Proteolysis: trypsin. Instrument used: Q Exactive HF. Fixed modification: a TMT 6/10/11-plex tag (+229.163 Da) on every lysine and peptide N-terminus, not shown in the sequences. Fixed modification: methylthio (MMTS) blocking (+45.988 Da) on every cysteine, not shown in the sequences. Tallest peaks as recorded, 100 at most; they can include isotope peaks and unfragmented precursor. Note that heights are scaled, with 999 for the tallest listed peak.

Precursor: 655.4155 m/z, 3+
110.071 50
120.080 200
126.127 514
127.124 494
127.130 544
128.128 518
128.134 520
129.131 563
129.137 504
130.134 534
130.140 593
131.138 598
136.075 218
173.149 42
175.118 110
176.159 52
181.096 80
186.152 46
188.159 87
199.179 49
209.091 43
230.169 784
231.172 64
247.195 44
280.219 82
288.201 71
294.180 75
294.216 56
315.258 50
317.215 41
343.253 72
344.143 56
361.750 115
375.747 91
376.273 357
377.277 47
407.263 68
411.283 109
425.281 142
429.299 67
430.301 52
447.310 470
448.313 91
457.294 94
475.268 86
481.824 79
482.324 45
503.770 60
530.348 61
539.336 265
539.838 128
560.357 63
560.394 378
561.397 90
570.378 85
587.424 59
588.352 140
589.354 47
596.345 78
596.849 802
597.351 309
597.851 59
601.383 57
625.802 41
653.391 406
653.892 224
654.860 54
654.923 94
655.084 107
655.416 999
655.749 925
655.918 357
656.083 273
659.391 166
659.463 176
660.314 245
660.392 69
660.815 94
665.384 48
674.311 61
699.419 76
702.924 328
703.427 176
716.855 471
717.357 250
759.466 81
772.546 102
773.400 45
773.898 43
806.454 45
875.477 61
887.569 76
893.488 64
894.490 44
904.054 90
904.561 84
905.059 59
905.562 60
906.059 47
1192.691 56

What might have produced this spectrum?
KYVLDDLVIAK
ID confidence: 99%

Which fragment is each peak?
- 126.127: reporter ion
- 127.124: reporter ion
- 127.130: reporter ion
- 128.128: reporter ion
- 128.134: reporter ion
- 129.131: reporter ion
- 129.137: reporter ion
- 130.134: reporter ion
- 130.140: reporter ion
- 131.138: reporter ion
- 136.075: Imm-Y
- 230.169: intact tag
- 231.172: intact tag isotope
- 294.216: b1^2+
- 344.143: internal LDD
- 375.747: b2^2+
- 376.273: y1
- 377.277: y1 isotope
- 425.281: b3^2+
- 429.299: y2-18
- 447.310: y2
- 448.313: y2 isotope
- 481.824: b4^2+
- 482.324: b4^2+ isotope
- 539.336: b5^2+
- 539.838: b5^2+ isotope
- 560.394: y3
- 561.397: y3 isotope
- 587.424: b1
- 596.849: b6^2+
- 597.351: b6^2+ isotope
- 597.851: b6^2+ 2nd isotope
- 653.391: b7^2+
- 653.892: b7^2+ isotope
- 655.416: precursor^3+
- 655.749: precursor^3+ isotope
- 656.083: precursor^3+ 2nd isotope
- 659.463: y4
- 702.924: b8^2+
- 703.427: b8^2+ isotope
- 759.466: b9^2+
- 772.546: y5
- 887.569: y6
- 1192.691: b6
Probable co-eluting peptide: STGLAFSLYQAM(+15.99)AK, 3+, precursor 654.69. Ions: b3 475.268, b4 588.352, b5 659.391, y4 665.384, b6 806.454, b7 893.488